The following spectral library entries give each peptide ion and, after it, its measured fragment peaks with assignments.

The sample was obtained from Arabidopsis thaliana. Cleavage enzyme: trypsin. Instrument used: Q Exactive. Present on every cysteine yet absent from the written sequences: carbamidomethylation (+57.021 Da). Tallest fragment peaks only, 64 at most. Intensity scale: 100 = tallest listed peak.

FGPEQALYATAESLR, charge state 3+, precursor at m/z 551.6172
375.225 25
412.180 11 int GPEQ
426.196 9 int PEQA
459.277 8
477.580 10
486.262 6 y4-H2O
504.274 49 y4
519.255 7
539.289 7 y10-NH3²⁺
559.253 14 b5
564.289 4
575.314 64 y5
585.256 8
613.262 15 b6-NH3
630.289 38 b6
658.357 6 y6-H2O
676.364 100 y6
687.381 19
698.356 8
711.364 9
715.384 9
726.352 12 b7-NH3
729.391 25 y7-H2O
743.374 45 b7
747.399 79 y7
777.419 12
858.428 30
892.455 33 y8-H2O
906.439 15 b8
910.467 61 y8
Posterior probability: 99%

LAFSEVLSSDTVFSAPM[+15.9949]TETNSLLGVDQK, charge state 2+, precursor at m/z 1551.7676
390.210 5
546.286 8 y5
548.271 3 b5
576.303 2
619.351 2
629.332 3 b6-H2O
647.339 7 b6
659.376 6 y6
717.994 2
772.461 3 y7
803.396 3
829.454 2 b8-H2O
859.485 4 y8
897.488 2
939.488 3
973.525 3 y9
1074.585 7 y10
1132.550 5 b11-H2O
1150.565 5 b11
1203.627 5 y11
1304.672 6 y12
1484.764 35 y14-CH4SO
1531.766 10
1548.770 100 y14
1619.798 23 y15
1642.836 7 y16-CH4SO
1706.831 14 y16
1853.913 33 y17
2149.019 39
Posterior probability: 99%